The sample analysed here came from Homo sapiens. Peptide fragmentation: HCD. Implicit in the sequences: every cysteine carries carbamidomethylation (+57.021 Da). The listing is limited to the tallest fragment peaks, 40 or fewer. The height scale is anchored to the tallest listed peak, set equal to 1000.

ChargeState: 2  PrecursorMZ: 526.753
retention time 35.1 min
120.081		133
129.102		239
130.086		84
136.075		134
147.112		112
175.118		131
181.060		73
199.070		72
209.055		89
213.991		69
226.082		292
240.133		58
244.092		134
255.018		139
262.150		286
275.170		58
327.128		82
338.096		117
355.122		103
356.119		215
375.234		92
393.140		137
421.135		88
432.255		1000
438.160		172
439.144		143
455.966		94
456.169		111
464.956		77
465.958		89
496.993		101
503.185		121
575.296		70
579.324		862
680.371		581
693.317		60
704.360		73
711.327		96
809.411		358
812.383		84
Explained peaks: 175.118 y1 +R | 262.150 y2 +S | 375.234 y3 +L | 432.255 y4 +G | 579.324 y5 +F | 680.371 y6 +T | 809.411 y7 +E | 244.092 b2 +EN | 226.082 b2-H2O | 355.122 b3-H2O | 456.169 b4-H2O | 120.081 imm. F
Proposed peptides:
* ENETFGLSR	near certain, 99%
Theoretical neutral mass: 1051.4934 Da
Intensity explained: 58%
Bonds covered: 7 of 8
From protein: Nexilin (NEXN, Q0ZGT2)
Position in protein: 421-429
Stretches of unproven order: E1-N2